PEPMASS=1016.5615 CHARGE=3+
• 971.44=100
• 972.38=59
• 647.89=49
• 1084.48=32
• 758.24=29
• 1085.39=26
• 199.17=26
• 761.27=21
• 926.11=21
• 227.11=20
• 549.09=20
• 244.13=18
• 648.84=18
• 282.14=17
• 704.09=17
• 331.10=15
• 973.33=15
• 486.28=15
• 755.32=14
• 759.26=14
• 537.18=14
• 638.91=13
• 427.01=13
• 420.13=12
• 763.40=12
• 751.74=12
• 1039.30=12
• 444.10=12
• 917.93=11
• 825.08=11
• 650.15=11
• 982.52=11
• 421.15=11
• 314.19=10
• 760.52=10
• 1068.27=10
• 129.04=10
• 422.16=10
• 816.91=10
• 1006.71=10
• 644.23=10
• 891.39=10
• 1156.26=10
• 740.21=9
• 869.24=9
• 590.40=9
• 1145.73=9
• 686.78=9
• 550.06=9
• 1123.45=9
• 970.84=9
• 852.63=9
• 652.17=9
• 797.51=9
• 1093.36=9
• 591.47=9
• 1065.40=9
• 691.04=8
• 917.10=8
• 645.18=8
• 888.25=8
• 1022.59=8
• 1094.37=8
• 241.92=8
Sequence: LLSSDKNPPINDLIQSDILPILVEC[Carbamidomethyl]LK
P(correct): 0.99
Alternatives: none
Modified residues: carbamidomethylation on C25 | Calculated monoisotopic mass: 3046.6624 Da | Precursor error: +0.1 ppm | Explained intensity: 51% | From protein: Karyopherin alpha 3 (Kap-alpha3, O76522) | Residues: 93-119 | Taxon: Drosophila melanogaster | Order not shown by the fragments: S3-K6, P8-I10, N11-D12, L13-Q15, S16-I18, P20-I21, L22-V23, C25-K27
Annotated peaks:
y8	971.44
y8 13C	972.38
b12^2	647.89
y9	1084.48
b7	758.24
y9 13C	1085.39
y6	761.27
b17^2 or y16-18^2	926.11
b2	227.11
y4	549.09
y8^2	486.28
b7 13C	759.26
y3	420.13
b14-18^2	751.74
b15^2	825.08
b18^2	982.52
b6	644.23
y20^2	1145.73
y4 13C	550.06
b10	1065.40
y2-18	241.92

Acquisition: Species listed for the study: Drosophila melanogaster and Homo sapiens. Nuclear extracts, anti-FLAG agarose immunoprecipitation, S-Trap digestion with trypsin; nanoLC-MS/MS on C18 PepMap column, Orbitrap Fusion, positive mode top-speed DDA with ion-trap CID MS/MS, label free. Recorded for this sample: strain: S2. The protein sample was treated with trypsin for digestion. Mass spectrometer: Orbitrap Fusion. The fragment scans are low resolution (about ±0.5 m/z).